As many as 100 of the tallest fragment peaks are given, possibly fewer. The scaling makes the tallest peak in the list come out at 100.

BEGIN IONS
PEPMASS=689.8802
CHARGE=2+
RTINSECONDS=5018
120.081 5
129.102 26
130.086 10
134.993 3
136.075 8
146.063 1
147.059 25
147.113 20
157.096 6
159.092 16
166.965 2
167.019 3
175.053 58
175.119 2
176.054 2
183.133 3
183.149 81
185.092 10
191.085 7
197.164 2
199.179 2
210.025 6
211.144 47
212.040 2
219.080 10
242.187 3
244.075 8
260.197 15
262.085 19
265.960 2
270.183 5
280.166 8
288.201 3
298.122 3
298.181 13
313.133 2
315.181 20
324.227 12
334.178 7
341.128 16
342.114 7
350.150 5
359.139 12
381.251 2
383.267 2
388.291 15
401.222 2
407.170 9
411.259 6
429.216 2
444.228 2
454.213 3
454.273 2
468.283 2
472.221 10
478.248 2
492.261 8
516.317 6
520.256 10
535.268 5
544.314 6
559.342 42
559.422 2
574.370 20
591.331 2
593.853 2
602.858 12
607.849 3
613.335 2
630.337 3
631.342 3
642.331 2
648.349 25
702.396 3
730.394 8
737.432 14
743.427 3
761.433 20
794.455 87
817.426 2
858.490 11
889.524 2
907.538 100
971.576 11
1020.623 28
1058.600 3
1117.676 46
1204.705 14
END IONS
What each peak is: 129.10 is y1-H2O, 130.09 is y1-NH3, 136.08 is imm. Y, 147.06 is a1, 147.11 is y1, 157.10 is internal SP-CO, 159.09 is imm. W, 175.05 is b1, 183.15 is internal PI-CO, 185.09 is internal SP, 211.14 is internal PI, 242.19 is y2-H2O, 244.08 is b2-H2O, 260.20 is y2, 262.09 is b2, 315.18 is internal WK, 324.23 is internal PIL, 334.18 is internal LGY, 341.13 is b3-H2O, 350.15 is internal YW, 359.14 is b3, 381.25 is internal PILG, 388.29 is y3, 407.17 is internal GYW, 411.26 is internal SPIL, 444.23 is a4, 454.21 is b4-H2O, 454.27 is y7²⁺, 472.22 is b4, 520.26 is internal LGYW, 535.27 is internal GYWK, 544.31 is internal PILGY, 559.34 is y9²⁺, 574.37 is y4, 591.33 is internal YWKI, 593.85 is y10-H2O²⁺, 602.86 is y10²⁺, 642.33 is b6, 730.39 is internal PILGYW, 737.43 is y5, 794.46 is y6, 907.54 is y7, 1020.62 is y8, 1117.68 is y9, 1204.71 is y10
Sequences that fit:
1) (+43.01)-MSPILGYWKIK (good)
Formula: C66H103N15O15S
Monoisotopic mass: 1377.7479 Da
Backbone bonds with an ion: 10 of 10
Taxon: Schistosoma japonicum
Neutral mass: 1377.746 Da
Order not fixed by the main ion series: none

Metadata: Material from Arabidopsis thaliana was analysed. In vitro reconstitution of auxin-triggered, SCF-TIR1-dependent ubiquitylation of the Arabidopsis AUX/IAA proteins IAA7 and IAA12, analysed by LC-MS to map ubiquitylated lysines. Related experiments use DSBU crosslinking mass spectrometry of TIR1-AUX/IAA complexes with and without auxin. Peptides were produced with trypsin as the protease. Data acquired on Q Exactive Plus.